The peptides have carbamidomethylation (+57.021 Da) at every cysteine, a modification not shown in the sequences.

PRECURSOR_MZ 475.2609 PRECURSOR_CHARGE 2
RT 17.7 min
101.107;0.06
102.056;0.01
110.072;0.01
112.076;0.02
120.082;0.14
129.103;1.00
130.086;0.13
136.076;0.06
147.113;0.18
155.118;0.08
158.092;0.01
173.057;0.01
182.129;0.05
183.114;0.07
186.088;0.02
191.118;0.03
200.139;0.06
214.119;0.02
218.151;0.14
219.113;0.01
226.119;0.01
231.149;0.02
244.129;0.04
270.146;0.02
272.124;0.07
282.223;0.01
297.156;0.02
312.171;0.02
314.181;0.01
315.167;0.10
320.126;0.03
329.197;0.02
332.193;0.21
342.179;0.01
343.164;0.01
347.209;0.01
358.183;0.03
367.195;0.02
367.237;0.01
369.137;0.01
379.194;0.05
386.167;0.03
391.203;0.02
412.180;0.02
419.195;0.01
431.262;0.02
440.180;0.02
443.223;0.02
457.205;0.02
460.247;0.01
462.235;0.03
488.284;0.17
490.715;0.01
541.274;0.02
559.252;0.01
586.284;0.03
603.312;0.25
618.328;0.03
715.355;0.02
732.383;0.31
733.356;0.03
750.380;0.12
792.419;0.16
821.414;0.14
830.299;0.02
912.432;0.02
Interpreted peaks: y(1) +K (147.113), y(5) (603.312), y(6) +F (750.380), y(7) +A (821.414), b(2) +KA (200.139), b(3) +F (347.209), y(1)-H2O (129.103), y(1)-NH3 (130.086), y(2)-NH3 (244.129), y(5)-NH3 (586.284), y(6)-NH3 (733.356), b(2)-H2O (182.129), b(2)-NH3 (183.114), b(3)-H2O (329.197), a(1) (101.107), internal-NEV (343.164), internal-NEVN (457.205), immonium E (102.056), immonium F (120.082)
Match: KAFNEVNK, probability 0.98
PTMs: none
Monoisotopic mass: 948.5029 Da
Precursor mass error: +4.6 ppm
Backbone bonds with an ion: 4 of 7
Protein match: ABC-type uncharacterized transport system involved in gliding motility auxiliary subunit (HNP76_001453, A0A7W8LM73)
Location: 212-219
Measured neutral mass: 948.507 Da

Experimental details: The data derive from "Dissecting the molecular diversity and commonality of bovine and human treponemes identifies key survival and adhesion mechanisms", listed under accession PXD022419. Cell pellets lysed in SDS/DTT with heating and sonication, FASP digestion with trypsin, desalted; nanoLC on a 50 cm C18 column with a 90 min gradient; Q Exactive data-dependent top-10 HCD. Recorded for this sample: material: cell pellet. For digestion, trypsin was used. Acquisition instrument: Q Exactive.